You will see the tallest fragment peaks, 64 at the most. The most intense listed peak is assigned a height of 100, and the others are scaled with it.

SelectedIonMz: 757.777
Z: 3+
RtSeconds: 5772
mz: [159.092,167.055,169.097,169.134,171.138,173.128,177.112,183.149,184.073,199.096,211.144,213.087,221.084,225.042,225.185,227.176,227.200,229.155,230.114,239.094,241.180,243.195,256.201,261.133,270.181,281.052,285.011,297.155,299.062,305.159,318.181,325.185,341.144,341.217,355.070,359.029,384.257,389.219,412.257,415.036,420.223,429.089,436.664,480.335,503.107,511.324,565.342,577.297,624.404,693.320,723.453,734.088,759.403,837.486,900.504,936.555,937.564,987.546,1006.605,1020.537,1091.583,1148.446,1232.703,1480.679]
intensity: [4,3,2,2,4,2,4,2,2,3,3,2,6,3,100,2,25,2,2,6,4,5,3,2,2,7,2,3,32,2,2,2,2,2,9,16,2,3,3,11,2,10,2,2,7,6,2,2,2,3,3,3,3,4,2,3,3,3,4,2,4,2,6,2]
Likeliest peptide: [Carbamidomethyl]-LLQVLQSSLPAQVFAM[Oxidation]LIVK
P(correct): 35%
Fragment annotation:
229.16 y2-NH3
256.20 a2
384.26 a3
412.26 b3
511.32 b4
624.40 b5
837.49 y7
936.56 y8
937.56 y8 13C
1232.70 y11

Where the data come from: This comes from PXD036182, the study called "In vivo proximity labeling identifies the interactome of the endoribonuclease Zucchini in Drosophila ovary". Organism of origin: Drosophila melanogaster. Sample details: material: ovary; genotype: transgenic Zucchini-TurboID; treatment: bait: Zucchini-TurboID; extract: streptavidin-enriched biotinylated peptides. Digestion protease: trypsin. Instrument used: Orbitrap Eclipse. Fragmentation used: HCD.